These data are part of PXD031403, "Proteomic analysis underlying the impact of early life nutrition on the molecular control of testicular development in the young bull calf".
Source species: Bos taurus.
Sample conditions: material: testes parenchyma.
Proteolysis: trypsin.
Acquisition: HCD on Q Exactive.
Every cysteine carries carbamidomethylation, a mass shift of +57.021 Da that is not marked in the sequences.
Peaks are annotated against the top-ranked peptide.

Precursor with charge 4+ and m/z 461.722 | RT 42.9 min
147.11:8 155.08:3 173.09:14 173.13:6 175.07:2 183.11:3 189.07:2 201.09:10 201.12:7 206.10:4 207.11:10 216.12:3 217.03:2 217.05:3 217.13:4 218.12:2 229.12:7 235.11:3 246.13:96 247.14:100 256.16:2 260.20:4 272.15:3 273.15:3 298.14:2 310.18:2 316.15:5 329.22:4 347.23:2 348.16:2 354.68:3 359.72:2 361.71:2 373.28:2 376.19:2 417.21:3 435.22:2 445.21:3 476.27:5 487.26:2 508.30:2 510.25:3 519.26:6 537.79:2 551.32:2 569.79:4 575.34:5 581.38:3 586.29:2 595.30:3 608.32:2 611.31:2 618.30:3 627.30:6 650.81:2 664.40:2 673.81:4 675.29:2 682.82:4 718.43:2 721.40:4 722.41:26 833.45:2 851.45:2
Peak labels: 147.11 -> y1 +K, 260.20 -> y2 +L, 373.28 -> y3 +L, 581.38 -> y5 +HA, 718.43 -> y6 +H, 359.72 -> y6++, 519.26 -> y9++ +GM(+15.99)D, 569.79 -> y10++ +T, 627.30 -> y11++ +D, 229.12 -> b2 +LD, 316.15 -> b3 +S, 487.26 -> y9-CH4SO++, 537.79 -> y10-CH4SO++, 595.30 -> y11-CH4SO++, 618.30 -> y11-H2O++, 682.82 -> y12-NH3++, 298.14 -> b3-H2O, 445.21 -> b4-H2O, 201.12 -> a2
Interpretation: LDSFQDTGM(+15.99)DHHALLK
ID confidence: 99%
Not ruled out: none found
Elemental formula: C79H122N22O27S
Theoretical neutral mass: 1842.8570 Da
Cleavages seen: 10 of 15
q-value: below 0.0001
Taxon: Bos taurus
Neutral mass: 1842.859 Da
Order not fixed by the main ion series: L1-D2, F4-Q5, G8-D10, H12-A13